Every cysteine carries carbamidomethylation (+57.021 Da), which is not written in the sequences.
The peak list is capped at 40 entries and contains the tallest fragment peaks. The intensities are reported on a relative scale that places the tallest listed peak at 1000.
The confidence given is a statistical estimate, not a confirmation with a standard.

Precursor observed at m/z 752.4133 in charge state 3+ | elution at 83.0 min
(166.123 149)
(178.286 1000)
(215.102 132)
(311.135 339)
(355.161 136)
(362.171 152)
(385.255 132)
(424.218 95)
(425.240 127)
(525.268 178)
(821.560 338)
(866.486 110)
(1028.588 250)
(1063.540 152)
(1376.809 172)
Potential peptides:
- [Gln->pyro-Glu]-QAQLTPGEAPVCAQPLLIPLR 90%
Modifications: cyclisation to pyroglutamate on the N-terminus | Formula: C101H167N27O29S | Theoretical neutral mass: 2254.2144 Da | Error: +1.6 ppm | Explained intensity: 40% | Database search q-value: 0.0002 | Protein: DNA mismatch repair protein MutL (mutL, P23367) | Position in protein: 469-489 | Organism: Escherichia coli | Residues whose order the peaks leave open: Q1-Q3, P6-A9, P10-Q14, P15-I18, P19-R21
Annotation: {"b3": 311.135, "y7": 821.560, "b5": 525.268, "y12": 1376.809, "int. PGEA": 355.161, "y3": 385.255, "b4": 424.218}

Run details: Origin (species): Escherichia coli. Sample conditions: run type: fraction series; strain: K12; material: affinity pull-down eluate from cell lysate; genotype: SPA-tagged nusG; treatment: anti-FLAG pull-down, bait NusG; extract: sulfo-SDA crosslinked tryptic peptides, peptide size exclusion fraction; fraction: SEC fraction 08. Proteolysis was carried out with trypsin. Run on Orbitrap Fusion Lumos.